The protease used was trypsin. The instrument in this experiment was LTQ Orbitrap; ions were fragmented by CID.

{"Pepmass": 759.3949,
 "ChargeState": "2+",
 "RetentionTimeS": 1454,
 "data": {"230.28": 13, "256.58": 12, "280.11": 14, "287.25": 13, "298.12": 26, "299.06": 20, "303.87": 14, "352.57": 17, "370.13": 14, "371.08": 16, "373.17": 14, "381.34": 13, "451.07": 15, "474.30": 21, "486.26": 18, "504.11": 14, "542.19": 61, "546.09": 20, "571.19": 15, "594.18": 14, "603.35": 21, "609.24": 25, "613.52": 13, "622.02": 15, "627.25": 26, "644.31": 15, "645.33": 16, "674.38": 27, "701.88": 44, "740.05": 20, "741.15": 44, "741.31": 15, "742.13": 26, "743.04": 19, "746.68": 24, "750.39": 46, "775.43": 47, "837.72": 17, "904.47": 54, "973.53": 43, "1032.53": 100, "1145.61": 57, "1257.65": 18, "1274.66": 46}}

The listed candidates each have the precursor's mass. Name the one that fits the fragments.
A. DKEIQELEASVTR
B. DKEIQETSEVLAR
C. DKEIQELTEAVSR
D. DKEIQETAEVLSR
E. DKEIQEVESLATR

D. Matching b and y ions: 8 for A, 9 for B, 8 for C, 11 for D and 8 for E.

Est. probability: 99%
Fragment assignments: 373.17 = b3 | 474.30 = y4 | 486.26 = b4 | 603.35 = y5 | 674.38 = y6 | 701.88 = y12²⁺ | 750.39 = prec-H2O²⁺ | 775.43 = y7 | 904.47 = y8 | 1032.53 = y9 | 1145.61 = y10 | 1274.66 = y11